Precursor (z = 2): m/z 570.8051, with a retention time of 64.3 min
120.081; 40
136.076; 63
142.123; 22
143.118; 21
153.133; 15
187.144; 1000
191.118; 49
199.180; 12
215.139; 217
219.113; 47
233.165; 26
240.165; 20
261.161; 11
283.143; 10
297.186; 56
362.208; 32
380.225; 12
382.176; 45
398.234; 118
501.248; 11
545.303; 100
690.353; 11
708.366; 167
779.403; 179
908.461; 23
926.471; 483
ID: TIFAYFTGSK[+6.0201]
How sure: confident, 99%
PTMs: a heavy SILAC label on K10
Matched intensity: 97%
Backbone bonds with an ion: 8 of 9
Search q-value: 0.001
From protein: Thioredoxin domain-containing protein 17 (TXNDC17, Q9BRA2)
Position in protein: 26-35
Taxon: Homo sapiens
Measured neutral mass: 1139.596 Da
Order not shown by the fragments: T1-I2
Assignments: 120.08 Imm-F | 136.08 Imm-Y | 153.13 y1 | 187.14 a2 | 191.12 internal FA-CO | 215.14 b2 | 219.11 internal FA | 233.17 internal IF-CO | 240.17 y2 | 261.16 internal IF | 297.19 y3 | 362.21 b3 | 380.23 y4-H2O | 382.18 internal FAY | 398.23 y4 | 545.30 y5 | 690.35 y6-H2O | 708.37 y6 | 779.40 y7 | 908.46 y8-H2O | 926.47 y8

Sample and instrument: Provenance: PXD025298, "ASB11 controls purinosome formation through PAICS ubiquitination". Taxon: Homo sapiens. Sample details: material: kidney cells; treatment: proteasome inhibitor MG132; dose: 1 mM; time: 16 hours; medium: SILAC DMEM with 10% dialyzed fetal bovine serum; extract: K-ε-GG ubiquitin remnant peptide enrichment; method: SILAC (heavy Arg10/Lys6 vs light), Orbitrap Elite; silac mix: ASB11 overexpression (heavy) vs empty vector (light). The proteins were cleaved with trypsin. The fragmentation method was HCD.